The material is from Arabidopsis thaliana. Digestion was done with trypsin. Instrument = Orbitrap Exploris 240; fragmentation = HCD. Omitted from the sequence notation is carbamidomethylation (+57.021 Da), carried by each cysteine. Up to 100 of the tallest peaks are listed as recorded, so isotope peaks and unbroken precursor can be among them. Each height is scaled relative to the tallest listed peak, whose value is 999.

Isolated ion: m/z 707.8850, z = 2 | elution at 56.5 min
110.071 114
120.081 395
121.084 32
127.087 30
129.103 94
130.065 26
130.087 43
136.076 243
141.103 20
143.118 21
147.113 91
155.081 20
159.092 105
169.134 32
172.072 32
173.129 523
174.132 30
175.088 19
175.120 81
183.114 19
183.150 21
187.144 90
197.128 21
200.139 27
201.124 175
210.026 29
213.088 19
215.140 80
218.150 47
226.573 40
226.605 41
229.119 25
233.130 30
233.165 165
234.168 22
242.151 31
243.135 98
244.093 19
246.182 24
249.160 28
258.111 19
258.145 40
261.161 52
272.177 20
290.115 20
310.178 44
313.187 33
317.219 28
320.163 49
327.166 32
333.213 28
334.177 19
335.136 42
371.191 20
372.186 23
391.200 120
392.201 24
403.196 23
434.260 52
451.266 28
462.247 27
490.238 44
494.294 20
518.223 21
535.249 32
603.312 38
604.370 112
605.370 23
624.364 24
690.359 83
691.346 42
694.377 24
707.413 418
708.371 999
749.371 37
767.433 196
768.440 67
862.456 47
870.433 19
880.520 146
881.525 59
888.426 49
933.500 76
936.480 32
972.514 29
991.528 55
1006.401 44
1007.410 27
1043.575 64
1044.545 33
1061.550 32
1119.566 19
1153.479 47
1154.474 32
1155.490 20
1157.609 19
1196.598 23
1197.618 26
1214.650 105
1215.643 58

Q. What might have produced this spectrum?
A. SLGNYLYGLTSVK
Confidence in the match: confident
Other candidates: none in contention

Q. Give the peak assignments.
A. 147.113 y1 +K, 246.182 y2 +V, 333.213 y3 +S, 434.260 y4 +T, 604.370 y6 +GL, 767.433 y7 +Y, 880.520 y8 +L, 1043.575 y9 +Y, 1157.609 y10 +N, 1214.650 y11 +G, 201.124 b2 +SL, 258.145 b3 +G, 372.186 b4 +N, 535.249 b5 +Y, 129.103 y1-H2O, 130.087 y1-NH3, 1197.618 y11-NH3, 183.114 b2-H2O, 518.223 b5-NH3, 173.129 a2, 334.177 LYG internal, 335.136 GNY internal, 391.200 NYL internal, 136.076 imm. Y, 174.132 a2 M+1, 392.201 NYL internal M+1, 605.370 y6 M+1, 768.440 y7 M+1, 881.525 y8 M+1